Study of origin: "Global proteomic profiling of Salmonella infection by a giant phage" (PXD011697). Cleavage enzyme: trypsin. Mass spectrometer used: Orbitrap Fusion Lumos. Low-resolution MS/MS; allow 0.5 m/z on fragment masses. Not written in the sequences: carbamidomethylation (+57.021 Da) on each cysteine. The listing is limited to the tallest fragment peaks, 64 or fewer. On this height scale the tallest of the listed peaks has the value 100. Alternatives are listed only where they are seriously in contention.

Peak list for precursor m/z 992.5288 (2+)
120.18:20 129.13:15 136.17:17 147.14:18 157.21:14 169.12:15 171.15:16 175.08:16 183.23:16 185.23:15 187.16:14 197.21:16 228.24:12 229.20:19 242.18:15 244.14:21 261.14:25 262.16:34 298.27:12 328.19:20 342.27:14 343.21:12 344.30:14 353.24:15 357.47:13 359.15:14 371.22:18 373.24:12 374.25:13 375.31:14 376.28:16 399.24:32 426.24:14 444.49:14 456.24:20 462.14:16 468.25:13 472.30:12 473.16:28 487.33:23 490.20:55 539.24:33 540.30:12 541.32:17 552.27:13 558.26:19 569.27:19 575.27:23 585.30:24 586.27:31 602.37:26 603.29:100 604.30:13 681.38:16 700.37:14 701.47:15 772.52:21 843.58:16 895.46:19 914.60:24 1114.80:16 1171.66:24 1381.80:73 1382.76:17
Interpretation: M[+15.9949]NNNLPIGSIAAAVDLLNK - secure, 99%
Mods: oxidation on M1; Bonds covered: 16 of 18; Precursor neutral mass: 1983.043 Da; Order not shown by the fragments: M1-N2, S9-I10
Peak annotations:
y1	147.14
y2	261.14
y3	374.25
y4	487.33
y5	602.37
y6	701.47
y7	772.52
y8	843.58
y9	914.60
y11	1114.80
y12	1171.66
y14	1381.80
b2	262.16
b3	376.28
b4	490.20
b5	603.29
b6	700.37
y1-H2O	129.13
b3-NH3	359.15
b4-NH3	473.16
a1	120.18
a4	462.14
a5	575.27
b2-H2O or y2-NH3	244.14
b5-H2O or y5-NH3	585.30
b5-NH3 or y12^2	586.27
b5 13C	604.30